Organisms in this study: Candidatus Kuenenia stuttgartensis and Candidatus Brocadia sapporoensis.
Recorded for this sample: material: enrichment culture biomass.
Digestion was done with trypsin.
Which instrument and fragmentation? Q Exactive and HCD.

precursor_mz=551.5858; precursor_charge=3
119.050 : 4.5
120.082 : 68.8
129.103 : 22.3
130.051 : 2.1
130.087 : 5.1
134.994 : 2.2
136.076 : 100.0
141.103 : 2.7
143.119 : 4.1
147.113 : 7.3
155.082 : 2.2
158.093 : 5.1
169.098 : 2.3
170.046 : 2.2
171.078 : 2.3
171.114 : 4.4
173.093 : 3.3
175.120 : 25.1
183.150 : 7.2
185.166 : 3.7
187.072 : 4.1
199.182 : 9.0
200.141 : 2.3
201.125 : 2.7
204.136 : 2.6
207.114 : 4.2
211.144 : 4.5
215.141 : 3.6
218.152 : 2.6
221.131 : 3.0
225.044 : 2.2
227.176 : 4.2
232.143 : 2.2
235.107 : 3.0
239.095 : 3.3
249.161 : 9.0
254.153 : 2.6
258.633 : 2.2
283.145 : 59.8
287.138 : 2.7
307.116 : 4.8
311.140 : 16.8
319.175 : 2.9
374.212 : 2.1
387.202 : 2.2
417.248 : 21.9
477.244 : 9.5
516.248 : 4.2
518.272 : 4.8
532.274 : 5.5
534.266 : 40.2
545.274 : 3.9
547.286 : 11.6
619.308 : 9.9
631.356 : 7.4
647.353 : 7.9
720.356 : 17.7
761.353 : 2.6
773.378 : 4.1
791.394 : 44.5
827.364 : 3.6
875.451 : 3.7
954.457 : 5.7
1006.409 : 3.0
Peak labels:
- y1, 175.120
- y2, 232.143
- y3, 319.175
- y5, 477.244
- y6, 534.266
- y7, 647.353
- b2, 211.144
- b3, 374.212
- b5, 545.274
- b9, 1006.409
- y1-NH3, 158.093
- y6-H2O, 516.248
- y6-H2O++, 258.633
- a2, 183.150
- immonium Y, 136.076
Proposed peptides:
1) PIYGNC[Carbamidomethyl]DGEIGGTSGR, 0.99
Modifications: carbamidomethylation on C6
Elemental formula: C67H105N21O26S
Calculated mass: 1651.7260 Da
Mass error: +5.8 ppm
Explained intensity: 34%
Bond coverage: 9 of 15
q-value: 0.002
From protein: Hydrazine synthase subunit alpha (kuste2861, Q1Q0T2)
Protein's organism: Kuenenia stuttgartiensis
Stretches of unproven order: P1-I2, G4-N5, C6-E9, G12-T13